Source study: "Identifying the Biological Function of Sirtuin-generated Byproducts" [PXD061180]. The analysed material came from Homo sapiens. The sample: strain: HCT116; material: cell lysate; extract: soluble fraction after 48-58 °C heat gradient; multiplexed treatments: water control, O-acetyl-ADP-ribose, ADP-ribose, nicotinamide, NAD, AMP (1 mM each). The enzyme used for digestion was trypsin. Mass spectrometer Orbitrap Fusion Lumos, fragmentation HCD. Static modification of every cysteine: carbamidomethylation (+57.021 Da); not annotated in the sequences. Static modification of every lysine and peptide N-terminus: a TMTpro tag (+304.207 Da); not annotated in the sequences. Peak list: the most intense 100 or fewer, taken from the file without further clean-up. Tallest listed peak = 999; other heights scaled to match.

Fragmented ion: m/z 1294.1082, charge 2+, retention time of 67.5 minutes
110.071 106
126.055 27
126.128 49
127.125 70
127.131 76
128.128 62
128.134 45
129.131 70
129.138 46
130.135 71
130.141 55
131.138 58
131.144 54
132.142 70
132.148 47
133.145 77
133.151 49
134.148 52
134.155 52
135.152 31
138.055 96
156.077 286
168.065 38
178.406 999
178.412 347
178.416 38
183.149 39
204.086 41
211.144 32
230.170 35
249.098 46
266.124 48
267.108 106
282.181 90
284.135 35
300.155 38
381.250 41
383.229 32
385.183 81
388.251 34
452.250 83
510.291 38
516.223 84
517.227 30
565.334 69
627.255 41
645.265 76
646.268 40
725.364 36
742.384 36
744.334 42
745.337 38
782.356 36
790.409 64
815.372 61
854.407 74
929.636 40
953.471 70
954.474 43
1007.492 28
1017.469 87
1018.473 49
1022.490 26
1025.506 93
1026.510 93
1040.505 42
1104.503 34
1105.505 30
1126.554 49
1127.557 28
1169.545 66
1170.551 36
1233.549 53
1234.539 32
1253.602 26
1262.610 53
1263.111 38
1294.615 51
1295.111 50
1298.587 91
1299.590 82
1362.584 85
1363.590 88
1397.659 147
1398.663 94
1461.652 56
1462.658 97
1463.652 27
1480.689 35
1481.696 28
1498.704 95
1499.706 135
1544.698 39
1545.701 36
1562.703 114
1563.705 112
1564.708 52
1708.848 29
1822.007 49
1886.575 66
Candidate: M(+15.99)ICEYSEEVTPIAVEMTQH, probability 99%
Modified residues: oxidation on M1
Monoisotopic mass: 2586.1977 Da
Precursor error: +1.6 ppm
Share of listed intensity explained: 67%
Source protein: Importin-7 (IPO7, O95373)
Position in protein: 565-583
Taxon: Homo sapiens
Observed mass: 2586.202 Da
Peptide ends: one end was not made by the enzyme
Order not shown by the fragments: P11-I12
Peak assignments: y1 156.077; y2 284.135; y3 385.183; y4 516.223; y5 645.265; y6 744.334; y7 815.372; y9 1025.506; y10 1126.554; b1 452.250; b2 565.334; b3 725.364; b4 854.407; b5 1017.469; b6 1104.503; b7 1233.549; b8 1362.584; b9 1461.652; b10 1562.703; y2-H2O 266.124; y2-NH3 267.108; y5-H2O 627.255; y9-H2O 1007.492; b4-CH4SO 790.409; b5-CH4SO 953.471; b6-CH4SO 1040.505; b7-CH4SO 1169.545; b8-CH4SO 1298.587; b9-CH4SO 1397.659; b10-CH4SO 1498.704; b10-H2O 1544.698; b12-CH4SO 1708.848; int. PIA 282.181; int. AVE 300.155; int. PIAV 381.250; int. TPIA 383.229; int. PIAVE 510.291; immonium H 110.071; reporter ion 126.128; reporter ion 127.125; reporter ion 127.131; reporter ion 128.128; reporter ion 128.134; reporter ion 129.131; reporter ion 129.138; reporter ion 130.135; reporter ion 130.141; reporter ion 131.138; reporter ion 131.144; reporter ion 132.142; reporter ion 132.148; reporter ion 133.145; reporter ion 133.151; reporter ion 134.148; reporter ion 134.155; reporter ion 135.152; y4 13C 517.227; y5 13C 646.268; y6 13C 745.337; b5-CH4SO 13C 954.474; b5 13C 1018.473; y9 13C 1026.510; b6 13C 1105.505; y10 13C 1127.557; b7-CH4SO 13C 1170.551; b8-CH4SO 13C 1299.590; b8 13C 1363.590; b9-CH4SO 13C 1398.663; b9 13C 1462.658; b9 13C2 1463.652; b10-CH4SO 13C 1499.706; b10-H2O 13C 1545.701; b10 13C 1563.705; b10 13C2 1564.708